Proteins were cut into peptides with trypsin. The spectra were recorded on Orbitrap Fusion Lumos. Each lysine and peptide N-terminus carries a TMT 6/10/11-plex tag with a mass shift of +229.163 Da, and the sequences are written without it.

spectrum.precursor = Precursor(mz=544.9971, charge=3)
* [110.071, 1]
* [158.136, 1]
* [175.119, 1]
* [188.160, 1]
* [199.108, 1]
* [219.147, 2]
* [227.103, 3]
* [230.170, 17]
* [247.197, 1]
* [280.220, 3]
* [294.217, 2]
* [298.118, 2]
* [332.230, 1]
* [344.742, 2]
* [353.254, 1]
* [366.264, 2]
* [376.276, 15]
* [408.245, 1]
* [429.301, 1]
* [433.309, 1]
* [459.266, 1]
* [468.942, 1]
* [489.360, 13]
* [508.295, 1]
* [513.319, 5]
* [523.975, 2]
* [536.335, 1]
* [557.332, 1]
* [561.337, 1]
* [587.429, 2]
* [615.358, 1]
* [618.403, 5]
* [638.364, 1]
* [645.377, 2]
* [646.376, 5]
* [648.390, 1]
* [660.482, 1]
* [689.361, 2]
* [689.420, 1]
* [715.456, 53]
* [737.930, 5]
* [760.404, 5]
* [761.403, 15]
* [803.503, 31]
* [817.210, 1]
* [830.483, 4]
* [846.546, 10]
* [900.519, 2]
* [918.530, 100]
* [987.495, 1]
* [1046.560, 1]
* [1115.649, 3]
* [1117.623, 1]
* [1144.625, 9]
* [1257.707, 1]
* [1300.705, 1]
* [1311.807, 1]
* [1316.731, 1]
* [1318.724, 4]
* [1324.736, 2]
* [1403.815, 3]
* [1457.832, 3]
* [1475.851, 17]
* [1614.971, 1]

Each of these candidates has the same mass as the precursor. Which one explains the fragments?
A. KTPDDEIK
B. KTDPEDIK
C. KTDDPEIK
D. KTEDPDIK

C - KTDDPEIK. The b and y ions that match come to 10 for A, 10 for B, 14 for C and 8 for D.

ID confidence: near certain
Assignments:
internal-PE-CO	199.108
internal-PE	227.103
tag ion	230.170
b1++	294.217
b2++	344.742
y1+	376.276
y2+	489.360
b5++	508.295
b1+	587.429
y3+	618.403
a2+	660.482
y4+	715.456
b3+	803.503
y5+	830.483
b4-H2O+	900.519
b4+	918.530
y7+	1046.560
b6+	1144.625
b7+	1257.707